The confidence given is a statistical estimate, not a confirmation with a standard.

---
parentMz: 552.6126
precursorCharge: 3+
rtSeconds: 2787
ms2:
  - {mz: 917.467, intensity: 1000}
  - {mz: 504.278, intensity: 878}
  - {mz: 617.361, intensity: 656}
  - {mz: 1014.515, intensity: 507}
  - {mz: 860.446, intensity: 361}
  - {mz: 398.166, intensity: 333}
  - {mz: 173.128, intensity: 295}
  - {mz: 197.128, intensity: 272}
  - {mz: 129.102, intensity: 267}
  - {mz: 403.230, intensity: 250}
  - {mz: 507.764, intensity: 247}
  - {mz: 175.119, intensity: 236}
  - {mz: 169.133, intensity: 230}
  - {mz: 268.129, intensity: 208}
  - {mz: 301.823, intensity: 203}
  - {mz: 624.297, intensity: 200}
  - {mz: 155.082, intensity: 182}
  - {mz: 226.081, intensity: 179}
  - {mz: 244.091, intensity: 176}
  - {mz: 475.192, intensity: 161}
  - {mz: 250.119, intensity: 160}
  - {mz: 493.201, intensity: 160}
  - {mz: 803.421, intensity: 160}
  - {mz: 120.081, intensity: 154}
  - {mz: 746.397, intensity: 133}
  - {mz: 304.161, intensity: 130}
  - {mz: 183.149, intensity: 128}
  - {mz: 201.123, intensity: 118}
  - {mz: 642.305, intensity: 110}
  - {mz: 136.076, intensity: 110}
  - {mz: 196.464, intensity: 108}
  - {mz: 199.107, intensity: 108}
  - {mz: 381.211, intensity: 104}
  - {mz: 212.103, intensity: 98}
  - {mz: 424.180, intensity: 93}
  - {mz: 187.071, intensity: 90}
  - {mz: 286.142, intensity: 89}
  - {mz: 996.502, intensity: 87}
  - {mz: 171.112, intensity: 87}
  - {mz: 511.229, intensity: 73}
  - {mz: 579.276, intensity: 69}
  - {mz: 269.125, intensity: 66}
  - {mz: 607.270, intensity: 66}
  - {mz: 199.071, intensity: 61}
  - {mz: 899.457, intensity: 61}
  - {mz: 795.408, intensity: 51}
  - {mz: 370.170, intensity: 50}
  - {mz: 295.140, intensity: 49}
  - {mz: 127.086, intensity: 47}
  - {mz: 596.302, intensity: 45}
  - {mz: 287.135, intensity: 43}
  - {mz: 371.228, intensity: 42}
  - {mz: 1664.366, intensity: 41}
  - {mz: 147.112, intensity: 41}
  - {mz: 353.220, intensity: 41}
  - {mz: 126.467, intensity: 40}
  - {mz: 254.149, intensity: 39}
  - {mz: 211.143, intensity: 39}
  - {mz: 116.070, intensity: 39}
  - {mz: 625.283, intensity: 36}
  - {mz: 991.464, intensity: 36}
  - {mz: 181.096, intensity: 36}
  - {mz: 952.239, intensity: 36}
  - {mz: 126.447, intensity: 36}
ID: ENPTSLPGGGELTVER
Estimated confidence: 0.99
Other candidates: none
PTMs: none; Elemental formula: C69H114N20O27; Calculated monoisotopic mass: 1654.8162 Da; Explained intensity: 73%; Cleavages seen: 11 of 15; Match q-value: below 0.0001; From protein: AB hydrolase-1 domain-containing protein (SMACR_00373, A0A8S8ZJ94); Protein positions: 245-260; Taxon: Sordaria macrospora; Precursor neutral mass: 1654.816 Da
Peaks accounted for: 175.119 is y1; 304.161 is y2; 403.230 is y3; 504.278 is y4; 617.361 is y5; 746.397 is y6; 803.421 is y7; 860.446 is y8; 917.467 is y9; 1014.515 is y10; 507.764 is y10++; 244.091 is b2; 642.305 is b6; 287.135 is y2-NH3; 899.457 is y9-H2O; 996.502 is y10-H2O; 226.081 is b2-H2O; 424.180 is b4-H2O; 624.297 is b6-H2O; 625.283 is b6-NH3; 127.086 is internal PG-CO; 155.082 is internal PG; 171.112 is internal PT-CO; 173.128 is internal SL-CO; 181.096 is internal PT-H2O; 183.149 is internal LP-CO; 187.071 is internal GE; 199.107 is internal PT; 201.123 is internal SL; 211.143 is internal LP; 212.103 is internal NP; 268.129 is internal PTS-H2O; 269.125 is internal PGGG; 286.142 is internal PTS; 398.166 is internal PGGGE

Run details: Sample origin: Sordaria macrospora. Sample details: strain: R19027 (wild type); genotype: wild type; genome: PRJNA391581; material: mycelium; time: 7 days; medium: BMM liquid medium; method: trypsin digestion, pH 8. Proteins were digested with trypsin.